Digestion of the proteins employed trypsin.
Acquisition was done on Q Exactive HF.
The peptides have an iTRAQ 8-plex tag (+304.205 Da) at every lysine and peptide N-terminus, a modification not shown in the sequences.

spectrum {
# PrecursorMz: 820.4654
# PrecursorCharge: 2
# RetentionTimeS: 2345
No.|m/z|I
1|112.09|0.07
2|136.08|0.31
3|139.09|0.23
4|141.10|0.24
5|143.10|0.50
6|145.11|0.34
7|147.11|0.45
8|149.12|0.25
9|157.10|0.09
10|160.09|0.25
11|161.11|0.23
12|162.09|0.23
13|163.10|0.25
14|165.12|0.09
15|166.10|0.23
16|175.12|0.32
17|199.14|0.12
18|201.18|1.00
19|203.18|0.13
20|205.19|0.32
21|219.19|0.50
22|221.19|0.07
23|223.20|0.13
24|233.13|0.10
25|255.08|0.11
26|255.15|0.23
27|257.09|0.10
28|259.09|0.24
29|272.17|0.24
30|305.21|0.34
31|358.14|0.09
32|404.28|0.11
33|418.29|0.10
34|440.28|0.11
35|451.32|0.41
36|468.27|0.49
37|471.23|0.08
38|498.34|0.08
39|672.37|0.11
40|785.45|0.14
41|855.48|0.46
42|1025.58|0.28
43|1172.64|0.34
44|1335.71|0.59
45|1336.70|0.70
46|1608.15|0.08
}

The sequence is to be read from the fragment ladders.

Since the precursor at m/z 820.4654 has charge 2+, its neutral mass is 1638.916 Da.

y series | from C-terminus | start H2O + H+ (19.018):
y1 175.12: +156.10 = R
y2 272.17: +97.05 = P
y4 498.34: +226.17 = perhaps L/I + L/I
y? 855.48: +357.14 = an unresolved gap
y? 1025.58: +170.10 = maybe A + V, or G + L/I; order not shown
y? 1172.64: +147.06 = F
Gap between the last y ion and the whole peptide (MH+): 467.28 = Y with the terminal +304.21

The b-ion series, read from the N-terminus, with a start of 1.007 (one proton):
b1 468.27: +467.26 = Y with the terminal +304.21
b3 672.37: +204.10 = maybe F + G; order not shown
b4 785.45: +113.08 = L/I

b 672.37 plus y 1025.58 differs from the neutral mass plus two protons by 57.02 = G

These singly charged ions give only part of the sequence: YFGL(357.14 Da)(226.17 Da)PR. Mass does not tell L from I, so L stands for either.

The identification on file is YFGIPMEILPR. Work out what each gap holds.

- PME: calculated 357.136, observed 357.14
- IL: calculated 226.168, observed 226.17
The peptide's calculated mass is 1638.911 Da.

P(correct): 99%
Peak labels:
175.12 → y_1
272.17 → y_2
498.34 → y_4
855.48 → y_7
1025.58 → y_9
1172.64 → y_10
468.27 → b_1
672.37 → b_3
785.45 → b_4
255.15 → y_2-NH3
440.28 → a_1
358.14 → int. PME
471.23 → int. IPME
112.09 → imm. R-NH3
136.08 → imm. Y
305.21 → cleaved tag